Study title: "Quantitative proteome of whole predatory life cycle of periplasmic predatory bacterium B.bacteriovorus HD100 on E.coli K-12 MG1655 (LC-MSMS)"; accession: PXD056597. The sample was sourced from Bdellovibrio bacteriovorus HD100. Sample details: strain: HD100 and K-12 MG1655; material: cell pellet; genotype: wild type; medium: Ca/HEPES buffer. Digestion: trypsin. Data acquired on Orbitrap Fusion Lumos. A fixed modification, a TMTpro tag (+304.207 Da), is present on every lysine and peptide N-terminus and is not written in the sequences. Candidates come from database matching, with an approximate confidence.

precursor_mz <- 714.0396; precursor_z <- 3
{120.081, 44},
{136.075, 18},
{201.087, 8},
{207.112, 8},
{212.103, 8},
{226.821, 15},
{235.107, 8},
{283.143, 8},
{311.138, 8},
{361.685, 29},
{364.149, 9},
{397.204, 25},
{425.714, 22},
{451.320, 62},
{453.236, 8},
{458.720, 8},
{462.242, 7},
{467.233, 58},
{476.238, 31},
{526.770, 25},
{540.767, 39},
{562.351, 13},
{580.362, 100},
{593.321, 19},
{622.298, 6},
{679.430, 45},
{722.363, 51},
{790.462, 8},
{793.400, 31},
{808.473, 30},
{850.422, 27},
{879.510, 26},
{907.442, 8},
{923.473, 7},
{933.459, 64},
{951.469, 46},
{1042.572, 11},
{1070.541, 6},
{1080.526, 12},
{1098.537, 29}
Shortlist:
* SSNEAGTFYAEVEK [0.99]
Mods: only the fixed ones; Precursor error: -0.5 ppm; Bond coverage: 11 of 13; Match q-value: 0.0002; Taxon: Bdellovibrio bacteriovorus
Labelled peaks:
ion	m/z
y2	580.362
b7-H2O	933.459
y1	451.320
b4	722.363
b7	951.469
y3	679.430
Imm-F	120.081
b5	793.400
y4	808.473
b8	1098.537
b6	850.422
y5	879.510
b3	593.321
Imm-Y	136.075
y2-H2O	562.351
b8-H2O	1080.526
y6	1042.572
internal YAE	364.149
internal FY-CO	283.143
internal EA	201.087
internal FY	311.138
internal YA	235.107
y4-H2O	790.462
internal YA-CO	207.112
a7	923.473
a8	1070.541